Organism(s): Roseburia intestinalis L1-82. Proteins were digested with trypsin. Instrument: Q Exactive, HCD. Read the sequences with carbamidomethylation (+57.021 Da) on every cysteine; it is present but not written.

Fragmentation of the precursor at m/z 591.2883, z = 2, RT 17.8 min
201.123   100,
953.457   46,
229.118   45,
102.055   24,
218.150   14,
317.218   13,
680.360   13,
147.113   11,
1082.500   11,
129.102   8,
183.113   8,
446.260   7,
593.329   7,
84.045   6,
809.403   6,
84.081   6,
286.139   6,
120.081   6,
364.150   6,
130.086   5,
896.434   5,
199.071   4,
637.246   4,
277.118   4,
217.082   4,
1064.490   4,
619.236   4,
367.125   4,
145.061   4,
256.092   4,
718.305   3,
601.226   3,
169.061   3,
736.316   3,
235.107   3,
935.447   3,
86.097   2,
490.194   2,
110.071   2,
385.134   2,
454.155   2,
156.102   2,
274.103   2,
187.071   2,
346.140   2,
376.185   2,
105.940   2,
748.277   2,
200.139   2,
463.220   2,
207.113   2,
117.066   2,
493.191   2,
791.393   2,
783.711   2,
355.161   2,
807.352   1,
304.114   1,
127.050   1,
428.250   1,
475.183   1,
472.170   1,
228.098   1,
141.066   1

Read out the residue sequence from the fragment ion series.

Neutral mass 1180.562 Da (precursor m/z 591.2883, 2+).

Beginning at water plus a proton (19.018), read the y ions from the C-terminus:
y1 147.113: +128.095 = K
y2 218.150: +71.037 = A
y3 317.218: +99.068 = V
y4 446.260: +129.042 = E
y5 593.329: +147.069 = F
y6 680.360: +87.031 = S
y7 809.403: +129.043 = E
y8 896.434: +87.031 = S
y9 953.457: +57.023 = G
y10 1082.500: +129.043 = E
Beyond the last y ion, up to the whole peptide (MH+): 99.07 = V

b ions, from the N-terminus, starting at a proton (1.007):
b2 229.118: +228.111 = a mass that would fit D + L/I, or E + V, or M + P
b3 286.139: +57.021 = G
b? 736.316: +450.177 = a gap (residues unknown)

The matched peptide reads VEGSESFEVAK and has a calculated mass of 1180.561 Da.

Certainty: high
Peaks accounted for: 84.045 (imm. E-18), 84.081 (imm. K-17), 102.055 (imm. E), 117.066 (int(GS-28)), 120.081 (imm. F), 127.050 (int(GS-18)), 129.102 (y1-18), 130.086 (y1-17), 145.061 (int(GS)), 147.113 (y1), 169.061 (int(EG-18)), 187.071 (int(EG)), 199.071 (int(SE-18)), 200.139 (y2-18), 201.123 (a2), 207.113 (int(SF-28)), 217.082 (int(SE)), 218.150 (y2), 229.118 (b2), 235.107 (int(SF)), 256.092 (int(EGS-18)), 274.103 (int(EGS)), 277.118 (int(FE)), 286.139 (b3), 304.114 (int(SES)), 317.218 (y3), 346.140 (int(ESF-18)), 355.161 (b4-18), 364.150 (int(ESF)), 376.185 (int(FEV)), 428.250 (y4-18), 446.260 (y4), 463.220 (int(SFEV)), 493.191 (int(ESFE)), 593.329 (y5), 680.360 (y6), 718.305 (b7-18), 736.316 (b7), 791.393 (y7-18), 809.403 (y7), 896.434 (y8), 935.447 (y9-18), 953.457 (y9), 1064.490 (y10-18), 1082.500 (y10)